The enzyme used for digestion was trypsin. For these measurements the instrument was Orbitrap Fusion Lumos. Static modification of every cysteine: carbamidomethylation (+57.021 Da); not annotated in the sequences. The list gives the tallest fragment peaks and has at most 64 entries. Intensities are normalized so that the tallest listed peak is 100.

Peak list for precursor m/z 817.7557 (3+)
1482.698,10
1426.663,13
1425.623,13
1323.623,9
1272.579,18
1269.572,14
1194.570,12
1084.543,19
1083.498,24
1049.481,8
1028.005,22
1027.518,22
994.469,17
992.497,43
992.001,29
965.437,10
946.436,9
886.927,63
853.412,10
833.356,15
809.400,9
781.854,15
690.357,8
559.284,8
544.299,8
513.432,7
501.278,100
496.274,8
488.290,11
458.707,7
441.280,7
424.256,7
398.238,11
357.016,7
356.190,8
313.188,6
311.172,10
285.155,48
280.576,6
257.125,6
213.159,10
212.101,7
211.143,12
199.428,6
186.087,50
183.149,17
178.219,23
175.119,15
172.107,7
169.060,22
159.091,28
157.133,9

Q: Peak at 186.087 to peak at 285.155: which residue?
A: Peak-to-peak difference 99.068; matches valine (V), residue mass 99.068.

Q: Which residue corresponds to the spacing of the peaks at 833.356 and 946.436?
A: The gap amounts to 113.080; the matching residue is leucine or isoleucine (L/I) at residue mass 113.084.

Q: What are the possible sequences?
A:
1. GQVLAPLPLHGVADHLGCDPQTR 99%

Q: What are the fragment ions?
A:
501.28 y(4)
886.93 y(16)(2+)
186.09 b(2)
285.16 b(3)
992.50 y(18)(2+) isotope
992.00 y(18)(2+)
1083.50 y(9)
169.06 b(2)-NH3
1027.52 y(19)(2+)
183.15 int(PL-CO)
175.12 y(1)
833.36 y(7)
781.85 y(14)(2+)
1269.57 y(11)
211.14 int(PL)
398.24 b(4)
213.16 int(VL)
946.44 y(8)

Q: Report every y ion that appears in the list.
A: y1, y4, y7, y8, y9, y11, y14, y16, y18 and y19.

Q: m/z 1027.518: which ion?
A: At m/z 1027.518: y(19)(2+), corresponding to the last 19 residues (APLPLHGVADHLGCDPQTR), charge 2+.

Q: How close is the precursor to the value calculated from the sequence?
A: The theoretical value, m/z 817.7569, yields a relative error of -1.5 ppm.